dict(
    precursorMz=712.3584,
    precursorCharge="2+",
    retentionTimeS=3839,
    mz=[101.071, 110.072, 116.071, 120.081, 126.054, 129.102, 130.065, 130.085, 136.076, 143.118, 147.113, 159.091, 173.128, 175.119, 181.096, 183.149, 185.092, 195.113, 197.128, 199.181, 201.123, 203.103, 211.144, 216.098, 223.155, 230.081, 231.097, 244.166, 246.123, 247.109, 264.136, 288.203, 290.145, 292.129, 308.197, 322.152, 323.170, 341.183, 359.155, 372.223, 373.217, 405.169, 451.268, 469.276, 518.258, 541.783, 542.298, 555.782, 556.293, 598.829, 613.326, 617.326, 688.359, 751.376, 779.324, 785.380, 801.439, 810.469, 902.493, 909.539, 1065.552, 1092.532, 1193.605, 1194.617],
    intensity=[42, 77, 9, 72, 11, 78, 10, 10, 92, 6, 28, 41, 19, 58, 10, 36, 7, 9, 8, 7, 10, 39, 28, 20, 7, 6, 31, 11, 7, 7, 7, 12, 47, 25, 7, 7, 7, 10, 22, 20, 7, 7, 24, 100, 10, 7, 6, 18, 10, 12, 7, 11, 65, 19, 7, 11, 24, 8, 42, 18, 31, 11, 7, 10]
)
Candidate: TEQYTIAVLDDR
Probability correct: 99%
Chemical formula: C61H98N16O23 | Calculated mass: 1422.6991 Da | Explained intensity: 37%
Peak labels:
101.071: imm. Q
136.076: imm. Y
175.119: y1
203.103: a2
231.097: b2
290.145: y2
359.155: b3
405.169: y3
518.258: y4
617.326: y5
688.359: y6
801.439: y7
902.493: y8
1065.552: y9
1193.605: y10
1194.617: y10 13C

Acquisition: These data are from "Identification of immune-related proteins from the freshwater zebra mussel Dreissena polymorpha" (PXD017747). Sample source (organism): Dreissena polymorpha. Peptides were produced with trypsin as the protease. Source instrument: Q Exactive HF.